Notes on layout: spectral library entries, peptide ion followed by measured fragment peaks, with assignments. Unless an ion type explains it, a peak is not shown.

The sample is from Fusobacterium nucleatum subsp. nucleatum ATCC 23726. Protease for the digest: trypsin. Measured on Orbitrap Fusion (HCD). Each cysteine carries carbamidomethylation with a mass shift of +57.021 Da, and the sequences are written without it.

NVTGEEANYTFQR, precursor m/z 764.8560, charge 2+
131.08	2	internal TG-CO
136.08	7	imm(Y)
158.09	2	y1-NH3
159.08	9	internal TG
175.12	20	y1
186.12	100	a2
187.07	6	internal GE
197.09	4	b2-NH3
201.09	2	internal EA
201.12	4	internal VT
214.12	29	b2
231.10	3	internal EE-CO
240.13	3	internal VTG-H2O
241.08	5	internal EE-H2O
258.15	3	internal VTG
259.09	7	internal EE
270.11	3	internal TGE-H2O
276.13	3	internal FQ
286.15	6	y2-NH3
288.12	8	internal TGE
297.16	3	b3-H2O
298.10	3	internal GEE-H2O
298.14	6	b3-NH3
303.18	7	y2
312.12	4	internal EEA-H2O
315.13	2	internal EAN
315.17	7	b3
316.11	4	internal GEE
330.13	5	internal EEA
354.18	2	b4-H2O
417.16	4	internal TGEE
433.22	4	y3-NH3
450.25	13	y3
534.27	2	y4-NH3
551.30	20	y4
697.34	2	y5-NH3
714.36	16	y5
811.37	4	y6-NH3
828.40	23	y6
882.41	3	y7-NH3
899.44	33	y7
1010.47	3	y8-H2O
1028.48	25	y8
1139.51	2	y9-H2O
1140.51	2	y9-H2O 13C
1157.52	9	y9
1196.54	2	y10-H2O
1197.53	4	y10-NH3
1214.55	31	y10
1297.58	3	y11-H2O
1298.58	5	y11-H2O 13C
1315.59	47	y11
Conf.: confident, 99%

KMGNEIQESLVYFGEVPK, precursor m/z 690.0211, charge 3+
226.16	15	y2-H2O
244.17	100	y2
286.14	17	internal GEV
301.12	9	internal GNE
334.14	24	internal FGE
343.23	17	y3
357.18	4	internal NEI
368.16	8	internal YFG
401.20	4	b7 2+
414.20	6	internal GNEI
432.16	7	internal MGNE
433.21	13	internal FGEV
497.21	19	internal YFGE
529.30	29	y5
543.23	7	b5-NH3
560.25	26	b5
645.34	7	a6
656.31	5	b6-NH3
673.34	29	b6
676.37	35	y6
801.40	15	b7
839.43	46	y7
913.42	4	b8-NH3
930.44	12	b8
938.50	22	y8
999.46	26	b9-H2O
1017.47	24	b9
1051.59	5	y9
1112.54	7	b10-H2O
1113.53	18	b10-NH3
1130.55	20	b10
1229.62	8	b11
Conf.: confident, 99%

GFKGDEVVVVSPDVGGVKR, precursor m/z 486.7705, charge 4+
158.09	6	y1-NH3
175.12	42	y1
177.10	5	a2
258.67	4	y5 2+
282.11	6	internal SPD-H2O
300.12	26	internal SPD
301.15	5	internal KGD
302.10	9	internal GDE
303.21	4	y2
308.20	15	y6 2+
312.16	9	internal PDV
365.71	10	y7 2+
399.19	5	internal VSPD
401.17	8	internal GDEV
405.24	4	y8-H2O 2+
414.24	100	y8 2+
430.20	7	internal KGDE
448.75	6	y9-H2O 2+
457.24	6	b9-H2O 2+
457.76	51	y9 2+
459.31	13	y4
499.30	6	y5-NH3
505.24	11	b5
507.29	4	y10 2+
516.33	92	y5
615.40	83	y6
616.27	8	b6-H2O
634.28	35	b6
705.36	10	a7
713.40	5	y7-NH3
715.34	12	b7-H2O
730.42	69	y7
733.35	57	b7
814.42	4	b8-H2O
827.48	62	y8
832.42	20	b8
914.51	48	y9
931.49	4	b9
1013.58	13	y10
Conf.: confident, 99%

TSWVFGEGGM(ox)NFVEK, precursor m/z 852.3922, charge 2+
147.11	12	y1
159.09	100	imm(W)
171.08	4	b2-H2O
187.07	3	internal GE
189.09	6	b2
201.12	6	internal VE-CO
229.12	4	internal VE
234.12	4	internal NF-CO
244.09	4	internal GEG
256.11	4	internal SW-H2O
258.15	11	y2-H2O
258.16	19	internal WV-CO
262.12	5	internal NF
274.12	15	internal SW
276.16	9	y2
286.16	7	internal WV
334.14	4	internal FGE
347.17	3	a3
357.16	53	b3-H2O
373.19	3	internal SWV
375.17	18	b3
375.23	8	y3
446.24	4	a4
456.22	5	b4-H2O
474.24	4	b4
522.29	9	y4
636.34	8	y5
719.37	3	y6-CH4SO
776.40	3	y7-CH4SO
833.42	14	y8-CH4SO
897.41	10	y8
962.46	3	y9-CH4SO
1019.48	17	y10-CH4SO
1026.46	4	y9
1083.48	14	y10
1166.55	28	y11-CH4SO
1230.55	16	y11
1265.62	6	y12-CH4SO
1329.62	3	y12
Conf.: confident, 99%